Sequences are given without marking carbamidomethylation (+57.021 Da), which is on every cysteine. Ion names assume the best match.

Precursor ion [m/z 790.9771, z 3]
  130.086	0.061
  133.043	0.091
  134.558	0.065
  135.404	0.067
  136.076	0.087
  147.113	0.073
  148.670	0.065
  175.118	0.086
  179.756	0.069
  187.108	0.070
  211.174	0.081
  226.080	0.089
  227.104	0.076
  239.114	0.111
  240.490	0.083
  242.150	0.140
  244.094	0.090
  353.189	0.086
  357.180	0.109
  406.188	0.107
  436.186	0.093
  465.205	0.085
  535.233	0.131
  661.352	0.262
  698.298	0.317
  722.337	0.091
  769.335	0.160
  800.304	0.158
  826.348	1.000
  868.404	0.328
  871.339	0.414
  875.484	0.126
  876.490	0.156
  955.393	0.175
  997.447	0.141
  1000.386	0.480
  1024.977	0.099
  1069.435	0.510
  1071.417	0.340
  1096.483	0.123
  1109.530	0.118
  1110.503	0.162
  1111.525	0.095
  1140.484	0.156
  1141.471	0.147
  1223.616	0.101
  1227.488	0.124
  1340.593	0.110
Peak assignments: 175.12 (y1); 406.19 (y3); 535.23 (y4); 698.30 (y5); 769.34 (y6); 826.35 (y7); 955.39 (y8); 1069.44 (y9); 1140.48 (y10); 239.11 (b2); 800.30 (b6); 871.34 (b7); 1000.39 (b8); 1071.42 (b9); 226.08 (int. NE-H2O); 244.09 (int. NE); 133.04 (imm(C(cam))); 136.08 (imm(Y))
Best hit: HTWMEDAEACANEGAYECAR
Assignment confidence: almost certain, 99%
Other contenders: n/a
Mods: only the fixed ones; Error: -0.2 ppm; Explained intensity: 57%; Bond coverage: 14 of 19; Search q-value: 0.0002; Residues whose order the peaks leave open: H1-T2, W3-D6, C18-A19

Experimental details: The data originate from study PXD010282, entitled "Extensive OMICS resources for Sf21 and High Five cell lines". Species in the dataset: Spodoptera frugiperda and Trichoplusia ni. Peptides were produced with trypsin as the protease. Where isotope peaks gave a fragment's charge, it was converted to its singly charged m/z.